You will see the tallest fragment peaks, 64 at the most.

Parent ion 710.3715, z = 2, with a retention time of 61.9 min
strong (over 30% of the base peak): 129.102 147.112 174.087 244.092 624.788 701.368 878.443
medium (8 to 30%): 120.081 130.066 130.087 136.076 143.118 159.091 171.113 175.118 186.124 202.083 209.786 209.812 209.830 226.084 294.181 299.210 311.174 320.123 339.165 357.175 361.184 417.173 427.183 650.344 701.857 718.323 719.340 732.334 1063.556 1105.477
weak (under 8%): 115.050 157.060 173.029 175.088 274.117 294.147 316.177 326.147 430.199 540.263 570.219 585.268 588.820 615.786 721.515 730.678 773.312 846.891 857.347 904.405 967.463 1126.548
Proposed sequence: ENLGKPMEQVFK
Probability: 99%
Modifications: none | Calculated mass: 1418.7228 Da | Precursor error: +4.0 ppm | Matched intensity: 55% | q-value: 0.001 | Source protein: UDP-N-acetylglucosamine 2-epimerase (non-hydrolyzing) (BSQ49_02200, A0A3Q8CLA5) | Position in protein: 212-223 | Taxon: Liquorilactobacillus hordei | Residues the ladder does not order: E1-N2, G4-K5, P6-M7, E8-V10
Assigned peaks: [(120.081, "immonium F"), (129.102, "y1-H2O"), (130.087, "y1-NH3"), (143.118, "LG-CO internal"), (147.112, "y1"), (171.113, "LG internal"), (186.124, "GK internal"), (226.084, "b2-H2O"), (244.092, "b2"), (294.181, "y2"), (311.174, "b6-H2O++"), (339.165, "b3-H2O"), (357.175, "b3"), (585.268, "PMEQV internal"), (588.820, "y10++"), (650.344, "y5"), (701.368, "p-H2O++"), (701.857, "p-NH3++"), (732.334, "PMEQVF internal"), (878.443, "y7"), (1063.556, "y9"), (1126.548, "b10")]

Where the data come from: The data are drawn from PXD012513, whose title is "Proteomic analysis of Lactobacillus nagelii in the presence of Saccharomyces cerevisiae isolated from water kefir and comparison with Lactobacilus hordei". Recorded for this sample: organism: Liquorilactobacillus hordei; strain: TMW 1.1822; material: whole culture cells; treatment: none (single culture); time: 10 hour; medium: water kefir medium. Enzyme: trypsin. Data were collected with HCD fragmentation on Q Exactive HF.